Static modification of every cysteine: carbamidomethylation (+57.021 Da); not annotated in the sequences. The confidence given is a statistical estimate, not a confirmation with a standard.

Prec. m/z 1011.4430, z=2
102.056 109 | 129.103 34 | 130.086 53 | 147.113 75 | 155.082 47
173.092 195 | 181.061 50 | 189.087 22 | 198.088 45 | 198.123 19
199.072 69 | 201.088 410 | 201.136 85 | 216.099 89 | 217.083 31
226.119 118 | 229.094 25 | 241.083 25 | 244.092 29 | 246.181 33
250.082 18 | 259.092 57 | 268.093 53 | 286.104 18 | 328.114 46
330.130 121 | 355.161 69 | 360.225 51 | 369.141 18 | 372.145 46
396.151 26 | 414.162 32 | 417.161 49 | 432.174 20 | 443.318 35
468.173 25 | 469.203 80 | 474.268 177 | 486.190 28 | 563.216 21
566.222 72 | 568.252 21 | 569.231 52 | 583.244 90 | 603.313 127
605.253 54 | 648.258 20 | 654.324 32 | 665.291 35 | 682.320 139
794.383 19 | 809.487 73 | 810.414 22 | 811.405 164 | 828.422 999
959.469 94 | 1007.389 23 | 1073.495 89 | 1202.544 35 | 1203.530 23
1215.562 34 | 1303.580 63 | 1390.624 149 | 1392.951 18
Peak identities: y1 +K (147.113); y2 +V (246.181); y3 +N (360.225); y4 +N (474.268); y5 +E (603.313); y7 +PQ (828.422); y8 +M (959.469); y9 +N (1073.495); y10 +E (1202.544); y11 +T (1303.580); y12 +S (1390.624); b2 +AE (201.088); b3 +E (330.130); b4 +S (417.161); y1-18 (129.103); y1-17 (130.086); y7-18 (810.414); y7-17 (811.405); b5-18 (486.190); a2 (173.092); internal-ST (189.087); internal-SQ-18 (198.088); internal-PQ-28 (198.123); internal-ES-18 (199.072); internal-SQ (216.099); internal-ES (217.083); internal-PQ (226.119); internal-NN (229.094); internal-EE-18 (241.083); internal-EN (244.092); internal-EE (259.092); internal-PQE (355.161); internal-ESSQ (432.174); internal-PQEN (469.203); internal-PQENN (583.244); internal-PQENNV (682.320); immonium E (102.056)
ID: AEESSQSTENMPQENNVK, probability 99%
PTMs: none
Chemical formula: C79H128N24O36S
Matched intensity: 80%
Backbone bonds with an ion: 14 of 17
Protein: Uncharacterized protein (FUT82_14265, A0A0B7GWS4)
Residues: 20-37

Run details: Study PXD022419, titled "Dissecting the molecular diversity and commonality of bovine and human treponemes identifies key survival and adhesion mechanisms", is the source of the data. Sample details: material: cell pellet. Enzyme: trypsin. MS used: Q Exactive.